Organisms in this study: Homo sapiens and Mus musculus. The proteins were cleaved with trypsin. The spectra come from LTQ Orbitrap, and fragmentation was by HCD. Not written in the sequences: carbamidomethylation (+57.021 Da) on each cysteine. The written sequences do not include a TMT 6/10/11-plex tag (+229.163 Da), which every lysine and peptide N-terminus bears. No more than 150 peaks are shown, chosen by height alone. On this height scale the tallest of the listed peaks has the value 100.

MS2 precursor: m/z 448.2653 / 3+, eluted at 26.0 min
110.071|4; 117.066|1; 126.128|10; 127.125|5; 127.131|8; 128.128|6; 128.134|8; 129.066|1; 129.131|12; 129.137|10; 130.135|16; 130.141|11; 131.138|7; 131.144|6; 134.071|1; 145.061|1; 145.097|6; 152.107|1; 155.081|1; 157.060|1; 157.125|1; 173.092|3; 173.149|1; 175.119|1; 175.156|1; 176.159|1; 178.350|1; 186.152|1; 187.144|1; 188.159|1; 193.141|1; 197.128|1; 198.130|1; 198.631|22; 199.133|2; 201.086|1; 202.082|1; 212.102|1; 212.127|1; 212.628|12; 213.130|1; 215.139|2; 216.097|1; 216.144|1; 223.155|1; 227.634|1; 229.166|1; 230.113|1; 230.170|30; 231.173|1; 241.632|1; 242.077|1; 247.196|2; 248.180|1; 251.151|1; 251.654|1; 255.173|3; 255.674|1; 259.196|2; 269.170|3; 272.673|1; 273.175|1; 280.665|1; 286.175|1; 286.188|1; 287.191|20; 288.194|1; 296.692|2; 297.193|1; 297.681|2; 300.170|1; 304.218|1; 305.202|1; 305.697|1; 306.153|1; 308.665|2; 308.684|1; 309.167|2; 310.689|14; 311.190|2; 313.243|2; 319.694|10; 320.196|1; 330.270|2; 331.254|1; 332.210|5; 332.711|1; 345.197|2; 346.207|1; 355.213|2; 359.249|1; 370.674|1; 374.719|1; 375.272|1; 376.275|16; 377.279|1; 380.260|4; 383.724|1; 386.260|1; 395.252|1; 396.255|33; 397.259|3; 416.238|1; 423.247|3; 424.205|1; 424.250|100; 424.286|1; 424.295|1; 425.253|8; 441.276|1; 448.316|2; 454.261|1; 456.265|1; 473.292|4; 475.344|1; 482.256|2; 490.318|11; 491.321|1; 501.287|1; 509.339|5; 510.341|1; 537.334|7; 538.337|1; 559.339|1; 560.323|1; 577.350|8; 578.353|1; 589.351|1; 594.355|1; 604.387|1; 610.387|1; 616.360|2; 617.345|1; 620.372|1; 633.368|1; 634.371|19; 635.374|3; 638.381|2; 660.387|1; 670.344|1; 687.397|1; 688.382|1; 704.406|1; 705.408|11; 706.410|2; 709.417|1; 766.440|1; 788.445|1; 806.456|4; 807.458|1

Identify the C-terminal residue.
Lysine, written K.

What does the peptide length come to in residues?
9 residues.

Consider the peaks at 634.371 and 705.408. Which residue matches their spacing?
A residue mass of 71.037, that of alanine (A), matches the observed gap of 71.037.

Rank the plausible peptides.
GHITAGSNK (prob. 0.99)

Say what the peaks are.
110.071 = immonium H; 117.066 = internal GS-CO; 126.128 = reporter ion; 127.125 = reporter ion; 127.131 = reporter ion; 128.128 = reporter ion; 128.134 = reporter ion; 129.066 = internal AG; 129.131 = reporter ion; 129.137 = reporter ion; 130.135 = reporter ion; 130.141 = reporter ion; 131.138 = reporter ion; 131.144 = reporter ion; 145.061 = internal GS; 145.097 = internal TA-CO; 155.081 = internal TA-H2O; 173.092 = internal TA; 187.144 = internal IT-CO; 197.128 = internal IT-H2O; 202.082 = internal SN; 212.102 = internal TAG-H2O; 212.628 = b2++; 213.130 = b2++ iso1; 215.139 = internal IT; 216.097 = internal AGS; 223.155 = internal HI-CO; 230.113 = internal TAG; 230.170 = cleaved tag; 231.173 = cleaved tag iso1; 251.151 = internal HI; 259.196 = a1; 269.170 = b3++; 280.665 = y3-NH3++; 286.175 = internal ITA; 287.191 = b1; 288.194 = b1 iso1; 308.684 = y4-H2O++; 310.689 = b4-H2O++; 311.190 = b4-H2O++ iso1; 319.694 = b4++; 320.196 = b4++ iso1; 346.207 = b5-H2O++; 355.213 = b5++; 359.249 = y1-NH3; 374.719 = b6-H2O++; 376.275 = y1; 377.279 = y1 iso1; 383.724 = b6++; 396.255 = a2; 397.259 = a2 iso1; 424.250 = b2; 425.253 = b2 iso1; 473.292 = y2-NH3; 490.318 = y2; 491.321 = y2 iso1; 509.339 = a3; 510.341 = a3 iso1; 537.334 = b3; 538.337 = b3 iso1; 559.339 = y3-H2O; 560.323 = y3-NH3; 577.350 = y3; 578.353 = y3 iso1; 610.387 = a4; 616.360 = y4-H2O; 617.345 = y4-NH3; 620.372 = b4-H2O; 634.371 = y4; 635.374 = y4 iso1; 638.381 = b4; 687.397 = y5-H2O; 688.382 = y5-NH3; 705.408 = y5; 706.410 = y5 iso1; 709.417 = b5; 766.440 = b6; 788.445 = y6-H2O; 806.456 = y6; 807.458 = y6 iso1

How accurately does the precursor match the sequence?
By calculation the m/z is 448.2663, which means an error of -2.2 ppm.

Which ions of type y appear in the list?
y1, y2, y3, y4, y5 and y6.

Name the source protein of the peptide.
Prostaglandin reductase 2 (PTGR2, Q8N8N7, Homo sapiens), residues 148 to 156.